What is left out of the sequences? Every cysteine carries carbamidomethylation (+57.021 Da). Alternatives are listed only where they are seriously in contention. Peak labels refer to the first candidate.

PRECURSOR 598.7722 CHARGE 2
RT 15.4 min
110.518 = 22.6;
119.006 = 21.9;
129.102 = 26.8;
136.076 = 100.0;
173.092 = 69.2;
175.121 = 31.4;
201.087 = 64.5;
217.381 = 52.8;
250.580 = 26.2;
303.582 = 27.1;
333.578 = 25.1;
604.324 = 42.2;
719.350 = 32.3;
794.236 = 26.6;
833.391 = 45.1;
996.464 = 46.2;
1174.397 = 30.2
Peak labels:
175.12 y1
604.32 y5
719.35 y6
833.39 y7
996.46 y8
201.09 b2
173.09 a2
136.08 imm Y
Best match: AEYNDQGMLR
Estimated probability: 99%
Theoretical neutral mass: 1195.5292 Da | Mass error: +0.6 ppm | Intensity explained: 62% | Protein: Hsp70-like protein (H312_02450, A0A059EYP3) | Residues: 354-363 | Neutral mass: 1195.530 Da | Order not shown by the fragments: A1-E2, Q6-L9

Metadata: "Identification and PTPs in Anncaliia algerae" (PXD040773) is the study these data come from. The biological source of the sample is Anncaliia algerae. Experimental condition: material: purified polar tubes from germinated spores; extract: sequential extract: 2.5% SDS, then 2.5% SDS with 100 mM DTT. Cleavage enzyme: trypsin. Which instrument and fragmentation? Q Exactive HF and HCD.